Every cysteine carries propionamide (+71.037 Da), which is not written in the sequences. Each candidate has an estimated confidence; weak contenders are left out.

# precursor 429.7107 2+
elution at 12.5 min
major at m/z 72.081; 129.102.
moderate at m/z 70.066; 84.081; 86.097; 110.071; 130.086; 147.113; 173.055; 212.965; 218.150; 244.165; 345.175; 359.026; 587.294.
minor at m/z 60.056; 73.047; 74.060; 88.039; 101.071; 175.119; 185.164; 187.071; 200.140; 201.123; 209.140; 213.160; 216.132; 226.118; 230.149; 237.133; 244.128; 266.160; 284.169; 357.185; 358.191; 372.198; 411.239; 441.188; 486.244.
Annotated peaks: 72.081 imm V, 74.060 imm T, 84.081 imm K-NH3, 88.039 a1, 110.071 imm H, 129.102 y1-H2O, 130.086 y1-NH3, 147.113 y1, 173.055 b2, 244.128 a3, 266.160 y2-H2O, 284.169 y2, 372.198 y7²⁺, 441.188 int(TAMH), 486.244 y4, 587.294 y5
Peptide: DGVTAMHK
Match confidence: very strong, 99%
PTMs: none
Mass error: +0.4 ppm
Intensity explained: 56%
Cleavages seen: 6 of 7
Measured neutral mass: 857.407 Da

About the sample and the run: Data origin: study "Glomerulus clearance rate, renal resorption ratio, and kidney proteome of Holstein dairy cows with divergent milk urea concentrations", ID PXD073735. Sample: Bos taurus. Conditions of this sample: strain: German Holstein; material: kidney cortex and medulla; medium: total mixed ration, 15% crude protein. Proteolytic enzyme: trypsin. Note that the instrument was Q Exactive HF.